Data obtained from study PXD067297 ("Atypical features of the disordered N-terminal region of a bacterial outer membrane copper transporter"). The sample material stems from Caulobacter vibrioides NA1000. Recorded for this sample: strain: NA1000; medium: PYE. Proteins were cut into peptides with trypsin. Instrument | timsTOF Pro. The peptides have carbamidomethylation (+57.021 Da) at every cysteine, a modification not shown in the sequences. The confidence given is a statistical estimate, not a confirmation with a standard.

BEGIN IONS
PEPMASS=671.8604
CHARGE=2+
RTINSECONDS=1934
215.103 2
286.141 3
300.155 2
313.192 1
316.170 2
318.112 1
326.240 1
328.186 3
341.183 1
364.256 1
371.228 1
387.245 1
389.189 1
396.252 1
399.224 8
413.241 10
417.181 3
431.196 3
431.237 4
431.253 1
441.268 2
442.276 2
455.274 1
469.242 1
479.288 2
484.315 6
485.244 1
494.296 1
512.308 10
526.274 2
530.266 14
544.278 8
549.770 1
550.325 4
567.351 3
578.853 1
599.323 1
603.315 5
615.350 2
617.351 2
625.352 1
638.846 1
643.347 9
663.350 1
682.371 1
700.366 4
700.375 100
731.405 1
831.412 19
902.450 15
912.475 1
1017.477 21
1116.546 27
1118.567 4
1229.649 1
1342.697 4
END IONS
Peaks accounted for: {"y4": 431.237, "y6": 603.315, "y7": 700.375, "y8": 831.412, "y9": 902.450, "y10": 1017.477, "y11": 1116.546, "y12": 1229.649, "b3": 326.240, "b4": 441.268, "b5": 512.308, "b6": 643.347, "b9": 912.475, "y7-18": 682.371, "y11-18^2": 549.770, "b5-18": 494.296, "a5": 484.315, "a6": 615.350, "precursor-17^2": 663.350, "internal-VD": 215.103, "internal-VDA": 286.141, "internal-DAM": 318.112, "internal-IVD": 328.186, "internal-PATA": 341.183, "internal-IVDA": 399.224, "internal-VDAM": 417.181, "internal-PATAQ": 469.242}
Peptide call: LIVDAMPATAQGR - very high, 99%
Modifications: none
Calculated mass: 1341.7075 Da
Bonds covered: 8 of 12
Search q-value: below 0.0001
Protein match: Carboxypeptidase S1 (CCNA_03531, A0A0H3CDB9)
Residues: 459-471
Organism: Caulobacter vibrioides